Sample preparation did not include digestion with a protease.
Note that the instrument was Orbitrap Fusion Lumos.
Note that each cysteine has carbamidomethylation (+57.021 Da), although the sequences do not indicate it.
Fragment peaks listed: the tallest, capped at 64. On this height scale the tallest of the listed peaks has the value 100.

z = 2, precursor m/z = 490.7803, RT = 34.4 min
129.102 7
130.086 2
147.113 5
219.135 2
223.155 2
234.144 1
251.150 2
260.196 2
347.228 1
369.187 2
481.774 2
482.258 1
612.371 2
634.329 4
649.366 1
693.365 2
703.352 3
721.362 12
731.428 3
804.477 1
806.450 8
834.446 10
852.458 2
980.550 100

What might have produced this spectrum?
[-17.0265]-QTRPPASLK (0.99)

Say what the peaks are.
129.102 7 y1-H2O
130.086 2 y1-NH3
147.113 5 y1
219.135 2 ?
223.155 2 ?
234.144 1 ?
251.150 2 ?
260.196 2 y2
347.228 1 y3
369.187 2 b3
481.774 2 precursor-H2O 2+
482.258 1 ?
612.371 2 y6
634.329 4 b6
649.366 1 ?
693.365 2 a7
703.352 3 b7-H2O
721.362 12 b7
731.428 3 ?
804.477 1 ?
806.450 8 a8
834.446 10 b8
852.458 2 ?
980.550 100 precursor

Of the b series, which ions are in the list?
b3, b6, b7 and b8.